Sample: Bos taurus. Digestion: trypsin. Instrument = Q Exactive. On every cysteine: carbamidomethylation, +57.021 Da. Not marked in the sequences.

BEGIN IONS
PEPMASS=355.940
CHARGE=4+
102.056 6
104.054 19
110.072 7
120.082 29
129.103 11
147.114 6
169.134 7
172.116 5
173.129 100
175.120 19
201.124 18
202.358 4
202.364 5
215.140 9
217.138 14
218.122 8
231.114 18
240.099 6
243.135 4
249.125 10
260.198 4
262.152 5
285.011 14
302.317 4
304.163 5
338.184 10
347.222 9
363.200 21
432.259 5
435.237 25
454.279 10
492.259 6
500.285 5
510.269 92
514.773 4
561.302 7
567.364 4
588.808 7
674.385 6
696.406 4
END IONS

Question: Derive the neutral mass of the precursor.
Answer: Multiplying (m/z − 1.00728) by 4 gives a neutral mass of 1419.731 Da.

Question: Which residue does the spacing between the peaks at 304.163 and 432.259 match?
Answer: They sit 128.096 apart, and that matches lysine (K) (residue mass 128.095).

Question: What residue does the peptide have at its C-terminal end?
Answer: R (arginine).

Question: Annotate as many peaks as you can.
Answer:
| m/z | ion |
|---|---|
| 102.056 | Imm-E |
| 104.054 | Imm-M |
| 175.120 | y1 |
| 217.138 | a2 |
| 304.163 | y2 |
| 432.259 | y3 |
| 514.773 | y8-NH3²⁺ |
| 561.302 | y4 |
| 588.808 | y9²⁺ |
| 674.385 | y5 |

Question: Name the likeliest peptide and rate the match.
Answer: MIMQDKLEKER
Estimated confidence: very strong